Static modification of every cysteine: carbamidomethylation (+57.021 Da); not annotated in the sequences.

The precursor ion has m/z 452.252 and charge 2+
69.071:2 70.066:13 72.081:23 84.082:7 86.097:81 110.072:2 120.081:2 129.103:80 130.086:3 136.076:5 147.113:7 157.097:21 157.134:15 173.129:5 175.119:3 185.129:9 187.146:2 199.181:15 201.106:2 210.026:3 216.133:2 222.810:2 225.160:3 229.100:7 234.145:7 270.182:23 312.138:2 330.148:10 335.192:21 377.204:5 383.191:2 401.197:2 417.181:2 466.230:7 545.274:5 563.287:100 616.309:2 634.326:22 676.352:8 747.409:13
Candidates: {"GVLAPMTSK": "99%"}
Modifications: none
Molecular formula: C39H70N10O12S
Monoisotopic mass: 902.4895 Da
Source protein: Saccharopine dehydrogenase [NADP(+), L-glutamate-forming] (BJF96_g1439, A0A2J8FL64)
Residues: 416-424
Observed mass: 902.489 Da
Peak labels: 147.113 [y1], 234.145 [y2], 335.192 [y3], 466.230 [y4], 563.287 [y5], 634.326 [y6], 747.409 [y7], 157.097 [b2], 270.182 [b3], 130.086 [y1-NH3], 216.133 [y2-H2O], 545.274 [y5-H2O], 616.309 [y6-H2O], 129.103 [a2], 157.134 [LA-CO internal], 185.129 [LA internal], 201.106 [PM-CO internal], 229.100 [PM internal], 312.138 [PMT-H2O internal], 330.148 [PMT internal], 417.181 [PMTS internal], 70.066 [imm(P)], 72.081 [imm(V)], 84.082 [imm(K-NH3)], 86.097 [imm(L/I)]

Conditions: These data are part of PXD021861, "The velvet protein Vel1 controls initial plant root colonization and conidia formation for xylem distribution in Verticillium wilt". Material from Verticillium dahliae JR2 was analysed. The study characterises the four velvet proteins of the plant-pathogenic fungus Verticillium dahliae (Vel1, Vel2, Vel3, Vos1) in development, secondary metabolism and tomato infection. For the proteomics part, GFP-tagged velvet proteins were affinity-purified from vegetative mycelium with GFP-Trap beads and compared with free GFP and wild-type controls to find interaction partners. Experimental condition: strain: JR2; material: mycelium; medium: potato dextrose medium; time: 72 h growth; extract: GFP-Trap affinity pull-down. The enzyme used for digestion was trypsin. Acquired on Q Exactive HF. Fragment peaks have been charge-reduced to 1+ wherever their charge could be determined.